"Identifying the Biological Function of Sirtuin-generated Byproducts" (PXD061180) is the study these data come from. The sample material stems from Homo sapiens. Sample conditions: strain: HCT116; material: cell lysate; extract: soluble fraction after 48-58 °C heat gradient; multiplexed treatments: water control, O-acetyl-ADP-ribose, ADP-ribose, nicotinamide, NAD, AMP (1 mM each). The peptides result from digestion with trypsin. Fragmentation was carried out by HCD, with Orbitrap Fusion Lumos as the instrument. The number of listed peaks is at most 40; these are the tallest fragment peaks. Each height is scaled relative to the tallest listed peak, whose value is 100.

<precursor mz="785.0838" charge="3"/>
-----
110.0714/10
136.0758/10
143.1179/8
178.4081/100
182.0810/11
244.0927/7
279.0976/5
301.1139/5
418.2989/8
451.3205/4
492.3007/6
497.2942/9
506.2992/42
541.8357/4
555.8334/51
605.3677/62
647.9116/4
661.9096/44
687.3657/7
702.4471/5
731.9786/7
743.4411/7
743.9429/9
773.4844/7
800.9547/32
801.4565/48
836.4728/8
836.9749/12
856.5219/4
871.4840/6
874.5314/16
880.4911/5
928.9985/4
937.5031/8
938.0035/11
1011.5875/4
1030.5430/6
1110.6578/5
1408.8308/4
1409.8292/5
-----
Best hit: (tmtpro)-LGVGAATHVVIYDASDQGLY [secure, 99%]
PTMs: a TMTpro tag on the N-terminus | Mass error: +0.4 ppm | Intensity explained: 72% | Protein: 3-mercaptopyruvate sulfurtransferase (MPST, P25325) | Taxon: Homo sapiens | Measured neutral mass: 2352.230 Da | Termini: one end was not made by the enzyme | Residues whose order the peaks leave open: G2-A5, S15-D16, Q17-L19
Matched peaks: 110.0714 is imm(H), 136.0758 is imm(Y), 182.0810 is y1, 244.0927 is internal-DQ, 279.0976 is internal-YD, 301.1139 is internal-DQG, 418.2989 is b1, 497.2942 is b8-18^2+, 506.2992 is b8^2+, 555.8334 is b9^2+, 605.3677 is b10^2+, 661.9096 is b11^2+, 702.4471 is b5, 743.4411 is b12^2+, 743.9429 is b12^2+ M+1, 773.4844 is b6, 800.9547 is b13^2+, 801.4565 is b13^2+ M+1, 836.4728 is b14^2+, 836.9749 is b14^2+ M+1, 856.5219 is b7-18, 874.5314 is b7, 937.5031 is b16^2+, 938.0035 is b16^2+ M+1, 1011.5875 is b8, 1110.6578 is b9